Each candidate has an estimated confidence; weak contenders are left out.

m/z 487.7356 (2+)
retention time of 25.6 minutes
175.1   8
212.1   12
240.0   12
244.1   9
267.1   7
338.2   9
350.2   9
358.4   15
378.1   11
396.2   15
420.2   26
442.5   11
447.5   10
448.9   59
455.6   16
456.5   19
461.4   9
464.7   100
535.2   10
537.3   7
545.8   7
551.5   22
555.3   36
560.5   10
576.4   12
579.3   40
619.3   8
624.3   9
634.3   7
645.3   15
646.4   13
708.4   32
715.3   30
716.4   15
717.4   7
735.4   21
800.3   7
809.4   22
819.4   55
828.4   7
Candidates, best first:
1) (fo)-HTELQYR: 85%
Elemental formula: C42H63N13O14; Calculated mass: 973.4617 Da; Error: -5.2 ppm; Explained intensity: 21%; Protein: Protein piccolo (Pclo, Q9QYX7); Position in protein: 2759-2765; Precursor neutral mass: 973.457 Da
Labelled peaks: y1 175.1 | b2 267.1 | y2 338.2 | b3-18 378.1 | b3 396.2 | y4 579.3 | b5-18 619.3 | y5 708.4 | b6 800.3 | y6 809.4

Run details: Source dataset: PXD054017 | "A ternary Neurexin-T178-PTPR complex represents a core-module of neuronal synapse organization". Species in the dataset: Mus musculus and Rattus norvegicus. Conditions of this sample: material: brain membrane fraction; genotype: NRX3 knockout; treatment: affinity purification with anti-NRX3; method: Orbitrap Elite, CID top10. Digestion enzyme: trypsin. Spectra were acquired by CID fragmentation. Expect fragment mass errors of up to 0.5 m/z.